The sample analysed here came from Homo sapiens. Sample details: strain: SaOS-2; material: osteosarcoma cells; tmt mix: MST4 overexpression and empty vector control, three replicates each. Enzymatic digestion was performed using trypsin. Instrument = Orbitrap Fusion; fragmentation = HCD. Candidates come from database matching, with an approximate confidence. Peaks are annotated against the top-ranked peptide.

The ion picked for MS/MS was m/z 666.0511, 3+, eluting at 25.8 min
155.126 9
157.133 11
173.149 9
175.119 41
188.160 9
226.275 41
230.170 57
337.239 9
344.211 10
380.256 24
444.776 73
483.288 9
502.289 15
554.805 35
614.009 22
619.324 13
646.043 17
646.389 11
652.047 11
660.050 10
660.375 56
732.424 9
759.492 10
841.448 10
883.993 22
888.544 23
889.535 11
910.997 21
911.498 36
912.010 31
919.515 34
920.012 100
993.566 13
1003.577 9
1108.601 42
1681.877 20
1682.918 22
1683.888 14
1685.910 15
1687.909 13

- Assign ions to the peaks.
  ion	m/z
y1	175.119
cleaved tag	230.170
b1	344.211
y4^2+	380.256
y5^2+	444.776
y6^2+	502.289
b5^2+	554.805
b6^2+	619.324
p-H2O^3+	660.050
p-NH3^3+	660.375
y4	759.492
y5	888.544
b4	993.566
y6	1003.577
b5	1108.601

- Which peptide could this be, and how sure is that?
  1. [TMT6plex]-NK[TMT6plex]YEDEINK[TMT6plex]R (confidence 99%)

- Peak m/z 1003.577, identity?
  m/z 1003.577 is due to y6, that is, the last 6 residues (DEINKR), charge 1+.

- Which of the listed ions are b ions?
  b1, b4, b5 and b6.

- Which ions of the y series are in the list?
  y1, y4, y5 and y6.

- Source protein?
  Keratin, type II cytoskeletal 5 (KRT5, P13647), residues 256 to 265; it is shared, with other genes numbering 5.